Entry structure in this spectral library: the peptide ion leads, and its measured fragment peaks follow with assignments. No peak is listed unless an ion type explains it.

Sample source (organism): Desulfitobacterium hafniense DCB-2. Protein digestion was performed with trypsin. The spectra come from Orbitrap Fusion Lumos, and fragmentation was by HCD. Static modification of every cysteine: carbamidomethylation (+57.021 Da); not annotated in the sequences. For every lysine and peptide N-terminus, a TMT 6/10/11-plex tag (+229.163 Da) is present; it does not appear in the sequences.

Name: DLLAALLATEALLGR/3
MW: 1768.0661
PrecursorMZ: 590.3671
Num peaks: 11
232.141 14 y2
302.136 14 int ATE
345.226 13 y3
529.347 22 y5
571.371 21 b3
642.407 48 b4
658.389 16 y6
713.446 100 b5
759.439 27 y7
826.530 48 b6
830.479 31 y8
Chance of being right: 0.99

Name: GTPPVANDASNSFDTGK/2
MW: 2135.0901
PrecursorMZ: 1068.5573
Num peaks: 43
169.134 14 int PV-CO
171.113 4 int VA
195.113 8 int PP
197.129 9 int PV
230.171 100 whole tag
259.198 13 a1
268.166 6 int PVA
287.193 45 b1
294.182 14 int PPV
301.115 8 int AND
360.246 81 a2
365.220 14 int PPVA
370.230 13 b2-H2O
376.277 24 y1
382.210 4 int PVAN
388.241 83 b2
433.299 34 y2
467.284 9 b3-H2O
479.263 8 int PPVAN
497.237 6 int PVAND
534.347 77 y3
594.290 21 int PPVAND
649.375 22 y4
653.421 20 a5
681.416 19 b5
752.453 10 b6
796.444 13 y5
866.496 6 b7
883.476 17 y6
980.495 4 y7-NH3
981.522 18 b8
997.519 9 y7
998.523 10 y7+i
1052.560 4 b9
1084.552 15 y8
1085.554 18 y8+i
1155.589 20 y9
1156.592 24 y9+i
1270.615 4 y10
1384.658 7 y11
1385.662 11 y11+i
1455.696 9 y12
1456.700 15 y12+i
Chance of being right: 0.99

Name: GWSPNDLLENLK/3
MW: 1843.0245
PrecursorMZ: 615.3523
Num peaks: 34
102.055 1 imm(E)
212.104 9 int PN
215.140 4 int LE-CO
226.083 3 int EN-H2O
230.171 22 whole tag
243.135 4 int LE
244.094 2 int EN
287.193 8 b1
327.131 31 int PND
357.178 2 int LEN
359.251 1 y1-NH3
376.278 50 y1
414.164 2 int SPND
445.278 7 a2
473.273 18 b2
489.362 21 y2
532.311 9 a3
542.295 8 b3-H2O
560.306 71 b3
586.379 6 y3-NH3
603.406 31 y3
714.438 6 y4-H2O
715.424 10 y4-NH3
732.449 30 y4
771.403 8 b5
828.507 3 y5-NH3
845.534 12 y5
868.420 2 b6-H2O
869.406 4 b6-NH3
886.430 100 b6
971.519 2 a7
982.492 1 b7-NH3
999.514 20 b7
1112.599 2 b8
Chance of being right: 0.99

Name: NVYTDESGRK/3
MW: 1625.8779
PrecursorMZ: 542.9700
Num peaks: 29
102.055 9 imm(E)
136.076 29 imm(Y)
217.083 7 int TD
230.171 100 whole tag
258.180 8 y2-NH3^2
295.204 6 y3^2
316.219 8 a1
338.720 45 y4^2
344.215 40 b1
376.278 40 y1
394.236 12 y5-H2O^2
403.242 91 y5^2
415.288 15 a2
443.283 58 b2
515.354 5 y2-NH3
537.298 17 parent-NH3^3
572.374 24 y3-NH3
578.353 6 a3
592.810 12 y8^2
606.348 22 b3
642.347 9 y9^2
659.406 23 y4-NH3
707.395 10 b4
822.423 84 b5
903.475 8 y6-NH3
951.465 17 b6
1004.521 7 y7-NH3
1021.553 10 y7
1184.613 12 y8
Chance of being right: 0.99